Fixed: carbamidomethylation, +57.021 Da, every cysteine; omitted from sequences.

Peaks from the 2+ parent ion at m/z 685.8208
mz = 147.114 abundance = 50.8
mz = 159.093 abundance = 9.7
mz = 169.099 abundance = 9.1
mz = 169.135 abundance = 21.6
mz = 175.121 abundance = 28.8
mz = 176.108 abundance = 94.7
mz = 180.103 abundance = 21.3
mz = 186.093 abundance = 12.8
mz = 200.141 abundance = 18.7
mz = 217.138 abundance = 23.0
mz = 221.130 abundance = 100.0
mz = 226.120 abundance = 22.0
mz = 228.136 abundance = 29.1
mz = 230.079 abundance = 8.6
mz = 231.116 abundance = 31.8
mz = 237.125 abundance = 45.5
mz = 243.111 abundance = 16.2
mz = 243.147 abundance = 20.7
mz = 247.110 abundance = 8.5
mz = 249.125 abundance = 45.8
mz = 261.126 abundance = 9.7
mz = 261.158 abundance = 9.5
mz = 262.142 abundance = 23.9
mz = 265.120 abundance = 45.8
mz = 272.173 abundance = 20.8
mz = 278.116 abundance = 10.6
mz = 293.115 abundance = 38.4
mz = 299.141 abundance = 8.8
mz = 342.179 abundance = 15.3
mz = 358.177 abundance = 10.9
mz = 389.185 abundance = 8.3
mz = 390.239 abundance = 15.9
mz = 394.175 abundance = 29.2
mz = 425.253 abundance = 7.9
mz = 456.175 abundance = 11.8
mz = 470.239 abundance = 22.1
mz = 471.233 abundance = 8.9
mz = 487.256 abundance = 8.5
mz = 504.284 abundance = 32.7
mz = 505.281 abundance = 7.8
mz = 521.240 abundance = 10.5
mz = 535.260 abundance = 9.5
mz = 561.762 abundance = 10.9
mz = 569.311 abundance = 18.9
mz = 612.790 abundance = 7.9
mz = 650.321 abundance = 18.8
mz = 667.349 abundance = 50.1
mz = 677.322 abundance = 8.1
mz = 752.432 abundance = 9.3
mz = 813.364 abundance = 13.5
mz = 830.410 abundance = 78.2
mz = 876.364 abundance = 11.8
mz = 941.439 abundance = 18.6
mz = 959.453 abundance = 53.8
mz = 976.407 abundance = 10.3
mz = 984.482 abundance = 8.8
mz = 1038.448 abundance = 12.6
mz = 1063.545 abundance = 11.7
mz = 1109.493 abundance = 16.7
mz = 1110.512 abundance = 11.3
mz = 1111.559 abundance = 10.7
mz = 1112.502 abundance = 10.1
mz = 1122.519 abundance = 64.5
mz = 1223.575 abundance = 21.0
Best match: FTYEYYNKDK
Match confidence: high, 99%
Mods: none | Share of listed intensity explained: 59% | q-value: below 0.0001 | Measured neutral mass: 1369.627 Da | Order not fixed by the main ion series: none
Matched peaks: 147.114 (y1+), 221.130 (a2+), 231.116 (b2-H2O+), 237.125 (internal TY-CO), 243.147 (internal NK), 247.110 (internal TY-H2O), 249.125 (b2+), 262.142 (y2+), 265.120 (internal TY), 278.116 (internal YN), 293.115 (internal YE), 358.177 (internal NKD), 390.239 (y3+), 394.175 (b3-H2O+), 487.256 (y4-NH3+), 504.284 (y4+), 521.240 (internal YNKD), 561.762 (y8++), 650.321 (y5-NH3+), 667.349 (y5+), 830.410 (y6+), 941.439 (y7-H2O+), 959.453 (y7+), 1109.493 (b8+), 1122.519 (y8+), 1223.575 (y9+)

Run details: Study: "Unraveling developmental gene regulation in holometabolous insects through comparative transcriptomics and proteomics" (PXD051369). The biological material was derived from Bombyx mori. Experimental condition: material: whole animal; time: egg, freshly laid (white); stage: egg. Cleavage enzyme: trypsin. The mass spectrometer used was Orbitrap Exploris 480, with HCD as the fragmentation method.